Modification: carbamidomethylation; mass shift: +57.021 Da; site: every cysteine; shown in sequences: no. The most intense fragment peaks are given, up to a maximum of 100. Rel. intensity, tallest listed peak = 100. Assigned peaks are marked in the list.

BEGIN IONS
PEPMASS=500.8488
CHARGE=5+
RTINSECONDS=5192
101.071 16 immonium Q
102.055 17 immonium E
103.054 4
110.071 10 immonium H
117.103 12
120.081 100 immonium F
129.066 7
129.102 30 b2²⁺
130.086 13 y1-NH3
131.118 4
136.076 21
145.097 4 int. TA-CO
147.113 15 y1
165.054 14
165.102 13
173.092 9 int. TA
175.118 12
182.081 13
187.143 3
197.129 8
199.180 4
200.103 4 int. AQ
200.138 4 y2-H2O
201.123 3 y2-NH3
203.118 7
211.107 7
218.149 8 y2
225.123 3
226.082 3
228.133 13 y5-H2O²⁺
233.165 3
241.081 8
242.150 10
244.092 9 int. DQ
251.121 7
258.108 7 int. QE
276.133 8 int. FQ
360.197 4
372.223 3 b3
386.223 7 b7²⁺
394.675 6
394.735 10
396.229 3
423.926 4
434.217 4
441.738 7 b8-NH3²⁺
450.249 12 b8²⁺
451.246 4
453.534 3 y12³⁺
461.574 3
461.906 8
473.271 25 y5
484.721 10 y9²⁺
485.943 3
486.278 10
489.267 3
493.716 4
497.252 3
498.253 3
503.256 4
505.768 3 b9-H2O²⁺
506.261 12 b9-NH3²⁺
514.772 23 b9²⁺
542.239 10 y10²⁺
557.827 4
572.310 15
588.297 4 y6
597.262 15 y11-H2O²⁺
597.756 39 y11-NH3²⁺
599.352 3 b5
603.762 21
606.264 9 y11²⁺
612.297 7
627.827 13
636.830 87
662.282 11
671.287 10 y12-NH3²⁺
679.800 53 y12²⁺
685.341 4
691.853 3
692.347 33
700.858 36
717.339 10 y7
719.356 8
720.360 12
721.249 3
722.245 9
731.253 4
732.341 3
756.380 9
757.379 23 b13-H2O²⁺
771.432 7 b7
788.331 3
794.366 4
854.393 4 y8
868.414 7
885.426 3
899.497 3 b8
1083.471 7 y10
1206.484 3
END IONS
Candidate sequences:
1. KKDQVTAQEIFQDNHEDGPTAK with an M+1 precursor	0.90
Mods: none
Monoisotopic mass: 2498.2037 Da
Matched intensity: 51%
Bond coverage: 16 of 21
Protein match: X-ray repair cross-complementing protein 5 (XRCC5, P13010)
Order taken from the database: Q4-V5, T6-A7, G18-T20

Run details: This sample is of Homo sapiens origin. Conditions of this sample: material: cell line; strain: OVCA433. Enzyme used for proteolysis: trypsin. Peptide fragmentation: HCD.